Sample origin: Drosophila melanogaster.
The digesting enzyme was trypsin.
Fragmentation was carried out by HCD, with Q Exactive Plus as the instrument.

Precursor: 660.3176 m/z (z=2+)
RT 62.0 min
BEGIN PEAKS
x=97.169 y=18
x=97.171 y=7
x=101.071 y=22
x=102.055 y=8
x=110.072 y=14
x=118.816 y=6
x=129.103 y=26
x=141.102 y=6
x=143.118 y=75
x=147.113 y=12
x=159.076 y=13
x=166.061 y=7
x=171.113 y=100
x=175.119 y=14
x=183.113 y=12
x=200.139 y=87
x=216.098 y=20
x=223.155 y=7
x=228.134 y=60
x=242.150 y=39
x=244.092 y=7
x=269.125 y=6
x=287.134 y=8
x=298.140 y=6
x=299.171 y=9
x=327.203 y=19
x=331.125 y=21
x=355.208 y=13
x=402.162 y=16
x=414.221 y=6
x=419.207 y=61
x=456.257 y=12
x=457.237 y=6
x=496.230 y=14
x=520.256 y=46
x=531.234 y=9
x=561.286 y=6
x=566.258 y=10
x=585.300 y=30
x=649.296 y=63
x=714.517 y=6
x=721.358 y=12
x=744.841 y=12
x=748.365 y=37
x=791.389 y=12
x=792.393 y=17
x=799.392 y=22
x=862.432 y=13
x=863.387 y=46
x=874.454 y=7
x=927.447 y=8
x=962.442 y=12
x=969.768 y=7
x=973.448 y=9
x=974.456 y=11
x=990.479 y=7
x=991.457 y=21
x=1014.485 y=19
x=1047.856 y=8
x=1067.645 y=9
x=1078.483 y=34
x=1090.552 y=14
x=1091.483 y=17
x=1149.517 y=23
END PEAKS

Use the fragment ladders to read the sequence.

The precursor has m/z 660.3176 and charge 2+, which gives a neutral mass of 1318.621 Da.

Start at 19.018 (water plus a proton) and follow the y series from the C-terminus:
y1 175.119: +156.101 = R
y3 419.207: +244.088 = a mass that would fit D + E, or M(+15.99) + P
y4 520.256: +101.049 = T
y5 649.296: +129.040 = E
y6 748.365: +99.069 = V
y7 863.387: +115.022 = D
y8 991.457: +128.070 = Q
y9 1078.483: +87.026 = S
y10 1149.517: +71.034 = A
From the last y ion to the intact peptide (MH+): 170.11 = a mass that would fit A + V, or G + L/I

Stepping through the b ions from the N-terminus, beginning from a proton (1.007):
b2 171.113: +170.106 = a mass that would fit A + V, or G + L/I
b3 242.150: +71.037 = A
b5 457.237: +215.087 = a mass that would fit N + T, or Q + S

Reading, N- to C-terminus: (170.106 Da)ASQDVET(244.088 Da)R (unresolved stretches are given as masses).

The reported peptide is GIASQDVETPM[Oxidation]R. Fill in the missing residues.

170.106 Da is GI, whose residues add up to 170.106.
244.088 Da is PM[Oxidation], whose residues add up to 244.088.
Total: 1318.619 Da calculated, 1318.621 Da from the precursor.

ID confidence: secure
What each peak is:
imm Q 101.071
imm E 102.055
a2 143.118
internal AS 159.076
b2 171.113
y1 175.119
internal SQ 216.098
b3 242.150
internal QD 244.092
internal ASQ-H2O 269.125
internal ASQ 287.134
internal SQD 331.125
y3-CH4SO 355.208
internal ASQD 402.162
y3 419.207
y4-CH4SO 456.257
b5 457.237
y8++ 496.230
y4 520.256
y9-NH3++ 531.234
y10-H2O++ 566.258
y5-CH4SO 585.300
y5 649.296
y6 748.365
y7-CH4SO 799.392
y7 863.387
y8-CH4SO 927.447
y8-H2O 973.448
y8-H2O M+1 974.456
y8 991.457
y9-CH4SO 1014.485
y9 1078.483
y10 1149.517
Probable second peptide in the scan: NIVQAAATDNTAK [z=2] - y1 147.113, b2 228.134, b3 327.203, y8 791.389, y9 862.432, y10 990.479